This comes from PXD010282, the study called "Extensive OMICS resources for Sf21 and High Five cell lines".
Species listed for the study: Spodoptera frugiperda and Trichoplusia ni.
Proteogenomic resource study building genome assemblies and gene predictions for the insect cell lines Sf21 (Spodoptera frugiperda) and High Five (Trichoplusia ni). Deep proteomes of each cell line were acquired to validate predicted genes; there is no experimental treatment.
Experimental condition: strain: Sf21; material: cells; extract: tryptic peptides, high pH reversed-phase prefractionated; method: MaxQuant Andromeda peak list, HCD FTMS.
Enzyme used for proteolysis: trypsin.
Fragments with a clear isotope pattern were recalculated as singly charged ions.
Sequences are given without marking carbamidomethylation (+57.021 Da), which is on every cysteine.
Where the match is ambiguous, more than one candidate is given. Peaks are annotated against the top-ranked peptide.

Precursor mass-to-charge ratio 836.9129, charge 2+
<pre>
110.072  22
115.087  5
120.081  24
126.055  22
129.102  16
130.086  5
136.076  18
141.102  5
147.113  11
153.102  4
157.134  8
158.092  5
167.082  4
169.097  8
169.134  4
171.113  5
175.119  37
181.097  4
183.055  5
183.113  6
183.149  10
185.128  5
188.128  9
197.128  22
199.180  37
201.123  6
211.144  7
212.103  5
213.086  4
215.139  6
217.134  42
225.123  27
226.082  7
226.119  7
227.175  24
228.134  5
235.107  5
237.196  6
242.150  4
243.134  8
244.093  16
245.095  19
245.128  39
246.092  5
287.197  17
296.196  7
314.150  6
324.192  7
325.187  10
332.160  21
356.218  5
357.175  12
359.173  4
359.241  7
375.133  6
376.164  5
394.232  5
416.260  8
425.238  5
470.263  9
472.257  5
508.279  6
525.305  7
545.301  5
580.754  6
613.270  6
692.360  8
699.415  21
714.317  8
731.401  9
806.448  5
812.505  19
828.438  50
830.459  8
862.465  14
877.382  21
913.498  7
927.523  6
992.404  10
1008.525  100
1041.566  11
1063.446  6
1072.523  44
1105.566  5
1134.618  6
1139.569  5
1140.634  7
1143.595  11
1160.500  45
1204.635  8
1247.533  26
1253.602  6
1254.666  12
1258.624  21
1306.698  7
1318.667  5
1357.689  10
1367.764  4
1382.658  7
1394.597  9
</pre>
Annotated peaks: y1 +R (175.119), y3 +QI (416.260), y4 +E (545.301), y6 +PW (828.438), y8 +PM[Oxidation] (1072.523), b2 +LL (227.175), b3 +E (356.218), b4 +N (470.263), y1-NH3 (158.092), y8-CH4SO (1008.525), y9-CH4SO (1139.569), y10-CH4SO (1253.602), y11-CH4SO (1382.658), a2 (199.180)
Best hit: LLENMPM[Oxidation]PWEQIR [near certain, 98%]
Error: -0.0 ppm
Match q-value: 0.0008
Neutral mass: 1671.811 Da
Order not fixed by the main ion series: P6-M7, P8-W9, Q11-I12